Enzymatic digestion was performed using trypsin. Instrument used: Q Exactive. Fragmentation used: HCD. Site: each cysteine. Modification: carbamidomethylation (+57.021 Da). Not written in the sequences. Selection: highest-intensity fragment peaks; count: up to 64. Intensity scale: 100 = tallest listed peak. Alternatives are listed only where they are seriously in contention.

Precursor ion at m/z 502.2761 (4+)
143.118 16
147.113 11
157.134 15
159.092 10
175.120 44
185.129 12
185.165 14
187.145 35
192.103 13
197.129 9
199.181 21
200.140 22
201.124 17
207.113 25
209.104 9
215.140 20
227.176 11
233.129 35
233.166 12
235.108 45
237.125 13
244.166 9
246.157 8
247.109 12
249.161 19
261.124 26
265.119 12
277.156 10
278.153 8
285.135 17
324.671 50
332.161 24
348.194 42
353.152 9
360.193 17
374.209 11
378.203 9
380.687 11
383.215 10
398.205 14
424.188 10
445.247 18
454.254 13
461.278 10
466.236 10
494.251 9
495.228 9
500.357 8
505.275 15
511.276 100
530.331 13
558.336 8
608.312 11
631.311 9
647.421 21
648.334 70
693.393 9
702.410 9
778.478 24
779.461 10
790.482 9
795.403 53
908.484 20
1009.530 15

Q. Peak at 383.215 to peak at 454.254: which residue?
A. Observed difference: 71.039. Matching residue: alanine (A). Residue mass: 71.037.

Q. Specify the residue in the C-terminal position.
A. Arginine, symbol R.

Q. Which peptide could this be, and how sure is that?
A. YALLPYLYTLFHGAHAR
Conf.: secure
Lower-ranked matches: n/a

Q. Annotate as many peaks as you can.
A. internal AL-CO 157.13, y1 175.12, internal AL 185.13, internal TL-CO 187.15, internal TL-H2O 197.13, internal LL-CO 199.18, a2 207.11, internal AH 209.10, internal TL 215.14, internal LL 227.18, internal PY-CO 233.13, b2 235.11, internal YT-CO 237.13, y2 246.16, internal YT-H2O 247.11, internal YL-CO 249.16, internal PY 261.12, internal YT 265.12, internal YL 277.16, internal FH 285.14, y6++ 324.67, b3 348.19, internal LYT-H2O 360.19, internal LPY 374.21, internal LYT 378.20, y3 383.22, y7++ 398.21, y4 454.25, b4 461.28, y5-NH3 494.25, y9++ 505.28, y5 511.28, a5 530.33, b5 558.34, y6-NH3 631.31, y6 648.33, y7 795.40, y8 908.48, y9 1009.53

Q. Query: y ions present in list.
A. y1, y2, y3, y4, y5, y6, y7, y8 and y9.

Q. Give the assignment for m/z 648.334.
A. The peak at m/z 648.334 belongs to y6, i.e. the last 6 residues (HGAHAR), charge 1+.